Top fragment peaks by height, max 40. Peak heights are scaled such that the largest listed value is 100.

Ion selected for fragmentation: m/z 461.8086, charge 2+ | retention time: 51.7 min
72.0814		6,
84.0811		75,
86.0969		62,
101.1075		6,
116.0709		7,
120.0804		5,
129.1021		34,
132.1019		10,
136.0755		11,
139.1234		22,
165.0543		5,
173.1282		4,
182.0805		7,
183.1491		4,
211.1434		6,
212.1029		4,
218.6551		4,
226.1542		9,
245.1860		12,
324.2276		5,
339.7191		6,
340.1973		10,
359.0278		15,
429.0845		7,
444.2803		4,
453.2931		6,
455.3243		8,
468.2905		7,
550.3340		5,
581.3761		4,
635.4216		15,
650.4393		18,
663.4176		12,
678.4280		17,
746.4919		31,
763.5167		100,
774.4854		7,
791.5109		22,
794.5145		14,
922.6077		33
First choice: KPNKPLIL
Confidence: confident, 99%
Other possibilities: none close
Mods: none | Mass error: +1.6 ppm | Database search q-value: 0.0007 | From protein: Small ribosomal subunit protein mS37 (CHCHD1, Q96BP2) | Position in protein: 22-29 | Protein's organism: Homo sapiens | Neutral mass: 921.603 Da | Order taken from the database: P5-L6
Assignments:
72.0814		6 unknown,
84.0811		75 K-NH3 immonium,
86.0969		62 L/I immonium,
101.1075		6 a1,
116.0709		7 unknown,
120.0804		5 unknown,
129.1021		34 unknown,
132.1019		10 y1,
136.0755		11 unknown,
139.1234		22 unknown,
165.0543		5 unknown,
173.1282		4 unknown,
182.0805		7 unknown,
183.1491		4 unknown,
211.1434		6 unknown,
212.1029		4 unknown,
218.6551		4 unknown,
226.1542		9 b2,
245.1860		12 y2,
324.2276		5 internal-PLI,
339.7191		6 b6++,
340.1973		10 b3,
359.0278		15 unknown,
429.0845		7 unknown,
444.2803		4 unknown,
453.2931		6 precursor-NH3++,
455.3243		8 y4,
468.2905		7 b4,
550.3340		5 internal-PNKPL,
581.3761		4 unknown,
635.4216		15 unknown,
650.4393		18 unknown,
663.4176		12 internal-PNKPLI,
678.4280		17 b6,
746.4919		31 unknown,
763.5167		100 a7,
774.4854		7 b7-NH3,
791.5109		22 b7,
794.5145		14 y7,
922.6077		33 precursor

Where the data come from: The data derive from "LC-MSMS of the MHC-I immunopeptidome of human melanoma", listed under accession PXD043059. Sample origin: Homo sapiens. Data were acquired on peptides that had not been treated with a protease. The mass spectrometer was orbitrap.